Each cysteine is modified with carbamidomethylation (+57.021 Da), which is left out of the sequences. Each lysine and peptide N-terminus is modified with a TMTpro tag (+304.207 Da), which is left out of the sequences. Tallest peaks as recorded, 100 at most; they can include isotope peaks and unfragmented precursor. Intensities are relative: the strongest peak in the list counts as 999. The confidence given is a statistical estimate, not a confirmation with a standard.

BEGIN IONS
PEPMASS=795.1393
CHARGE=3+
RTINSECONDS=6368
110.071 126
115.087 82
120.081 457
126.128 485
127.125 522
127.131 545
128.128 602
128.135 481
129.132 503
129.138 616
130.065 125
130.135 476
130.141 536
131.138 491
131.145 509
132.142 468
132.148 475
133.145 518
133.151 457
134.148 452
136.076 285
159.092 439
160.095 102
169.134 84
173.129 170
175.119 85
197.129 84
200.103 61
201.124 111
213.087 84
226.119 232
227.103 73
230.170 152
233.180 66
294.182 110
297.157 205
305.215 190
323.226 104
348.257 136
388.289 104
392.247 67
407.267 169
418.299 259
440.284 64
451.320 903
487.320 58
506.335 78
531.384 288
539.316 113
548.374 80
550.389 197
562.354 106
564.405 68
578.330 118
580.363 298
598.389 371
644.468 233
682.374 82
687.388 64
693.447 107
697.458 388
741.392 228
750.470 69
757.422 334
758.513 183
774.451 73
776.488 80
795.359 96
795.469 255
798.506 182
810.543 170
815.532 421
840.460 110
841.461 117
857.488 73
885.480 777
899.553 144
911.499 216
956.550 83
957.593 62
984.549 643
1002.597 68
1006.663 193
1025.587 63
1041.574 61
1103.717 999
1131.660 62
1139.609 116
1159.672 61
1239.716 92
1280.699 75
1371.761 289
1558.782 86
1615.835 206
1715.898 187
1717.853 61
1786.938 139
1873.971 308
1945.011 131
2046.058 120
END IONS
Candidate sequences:
* SFFAQVPQAPPVLVFK, probability 0.99
Formula: C104[13C]14H181N21[15N]4O26
Bond coverage: 11 of 15
Source protein: Aspartate aminotransferase, cytoplasmic (Got1, P13221)
Protein positions: 5-20
Measured neutral mass: 2382.396 Da
Order not fixed by the main ion series: F3-A4, P7-A9, P11-V12
Ions assigned: y1 = 451.320 | y2 = 598.389 | y3 = 697.458 | y4 = 810.543 | y6 = 1006.663 | y7 = 1103.717 | b1 = 392.247 | b2 = 539.316 | b4 = 757.422 | b5 = 885.480 | b6 = 984.549 | b9 = 1280.699 | a5 = 857.488 | a6 = 956.550 | PPV internal = 294.182 | PQA internal = 297.157 | PPVL internal = 407.267 | PPVLV internal = 506.335 | immonium F = 120.081 | cleaved tag = 305.215 | tag reporter = 126.128 | tag reporter = 127.125 | tag reporter = 127.131 | tag reporter = 128.128 | tag reporter = 128.135 | tag reporter = 129.132 | tag reporter = 129.138 | tag reporter = 130.135 | tag reporter = 130.141 | tag reporter = 131.138 | tag reporter = 131.145 | tag reporter = 132.142 | tag reporter = 132.148 | tag reporter = 133.145 | tag reporter = 133.151 | tag reporter = 134.148

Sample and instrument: Taxonomy: Rattus norvegicus. Recorded for this sample: material: hippocampus; time: young adult (8 weeks old at start); tmt mix: ethanol gavage and water gavage rats; fraction: 1. The protein sample was treated with trypsin for digestion. Recorded on Q Exactive HF.